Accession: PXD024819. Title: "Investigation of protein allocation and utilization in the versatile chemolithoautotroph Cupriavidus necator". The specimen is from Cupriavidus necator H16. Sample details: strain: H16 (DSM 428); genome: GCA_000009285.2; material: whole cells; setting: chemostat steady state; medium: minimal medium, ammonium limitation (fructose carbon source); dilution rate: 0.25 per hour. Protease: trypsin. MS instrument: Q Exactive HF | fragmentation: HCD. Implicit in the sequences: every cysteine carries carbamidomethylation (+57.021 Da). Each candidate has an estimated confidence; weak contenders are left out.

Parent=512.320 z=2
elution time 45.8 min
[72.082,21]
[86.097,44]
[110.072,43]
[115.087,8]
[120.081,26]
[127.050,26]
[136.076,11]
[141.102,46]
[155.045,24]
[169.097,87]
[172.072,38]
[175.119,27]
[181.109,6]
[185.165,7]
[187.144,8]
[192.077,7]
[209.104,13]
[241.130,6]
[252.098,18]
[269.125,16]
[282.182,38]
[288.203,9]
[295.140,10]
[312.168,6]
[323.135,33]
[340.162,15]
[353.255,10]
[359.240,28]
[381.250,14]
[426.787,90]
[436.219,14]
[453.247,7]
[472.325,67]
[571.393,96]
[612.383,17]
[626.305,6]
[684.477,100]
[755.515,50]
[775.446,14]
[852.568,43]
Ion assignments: 175.119 = y(1)+ +R | 288.203 = y(2)+ +L | 359.240 = y(3)+ +A | 472.325 = y(4)+ +L | 571.393 = y(5)+ +V | 684.477 = y(6)+ +L | 755.515 = y(7)+ +A | 852.568 = y(8)+ +P | 426.787 = y(8)++ | 172.072 = b(2)+ +GN | 269.125 = b(3)+ +P | 340.162 = b(4)+ +A | 453.247 = b(5)+ +L | 155.045 = b(2)-NH3+ | 252.098 = b(3)-NH3+ | 323.135 = b(4)-NH3+ | 436.219 = b(5)-NH3+ | 241.130 = a(3)+ | 312.168 = a(4)+ | 141.102 = internal PA-CO | 169.097 = internal PA | 282.182 = internal PAL | 381.250 = internal PALV | 72.082 = immonium V | 86.097 = immonium L/I
Top candidate: GNPALVLALR
Confidence in the match: confident
Elemental formula: C46H82N14O12
Calculated mass: 1022.6237 Da
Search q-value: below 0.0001